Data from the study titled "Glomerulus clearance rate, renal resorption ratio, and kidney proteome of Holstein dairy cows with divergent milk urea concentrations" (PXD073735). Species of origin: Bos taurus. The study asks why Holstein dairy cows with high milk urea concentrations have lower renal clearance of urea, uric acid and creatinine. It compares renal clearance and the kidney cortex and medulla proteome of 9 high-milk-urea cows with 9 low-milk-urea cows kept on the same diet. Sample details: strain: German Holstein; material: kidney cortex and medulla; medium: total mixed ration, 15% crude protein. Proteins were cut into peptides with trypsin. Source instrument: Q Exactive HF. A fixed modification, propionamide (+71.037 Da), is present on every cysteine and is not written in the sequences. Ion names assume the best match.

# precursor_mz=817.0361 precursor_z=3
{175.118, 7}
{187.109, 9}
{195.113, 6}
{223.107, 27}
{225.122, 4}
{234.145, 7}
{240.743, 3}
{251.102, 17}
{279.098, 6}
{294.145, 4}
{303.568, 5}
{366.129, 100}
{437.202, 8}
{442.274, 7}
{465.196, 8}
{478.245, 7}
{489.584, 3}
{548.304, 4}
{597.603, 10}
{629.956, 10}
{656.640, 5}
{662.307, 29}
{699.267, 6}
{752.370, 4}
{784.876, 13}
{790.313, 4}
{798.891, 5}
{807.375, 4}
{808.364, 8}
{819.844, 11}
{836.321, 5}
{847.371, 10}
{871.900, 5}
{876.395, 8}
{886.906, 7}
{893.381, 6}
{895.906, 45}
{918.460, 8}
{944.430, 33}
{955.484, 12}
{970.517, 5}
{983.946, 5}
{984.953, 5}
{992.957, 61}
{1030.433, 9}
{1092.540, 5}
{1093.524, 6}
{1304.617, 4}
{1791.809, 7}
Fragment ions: y(2) (234.145), y(5) (548.304), y(8) (955.484), y(8)(2+) (478.245), y(9) (1092.540), y(11) (1304.617), y(14)(2+) (847.371), y(15)(2+) (895.906), y(16)(2+) (944.430), y(17)(2+) (992.957), b(2) (251.102), b(3) (366.129), b(4) (465.196), y(15)-H2O(2+) (886.906), y(17)-H2O(2+) (983.946), a(2) (223.107), a(4) (437.202), PP internal (195.113), YD internal (279.098), PPM(diox)EPD internal (699.267)
Best match: SYDVPPPPM(diox)EPDHPFYSNISK
Match confidence: high, 85%
Could also be: n/a
Calculated monoisotopic mass: 2448.0944 Da
Precursor mass error: -3.2 ppm
Share of listed intensity explained: 65%
Protein's organism: Bos taurus
Precursor neutral mass: 2448.086 Da
Order not fixed by the main ion series: S1-Y2, P8-E10, P11-D12, P14-Y16, S17-I19, S20-K21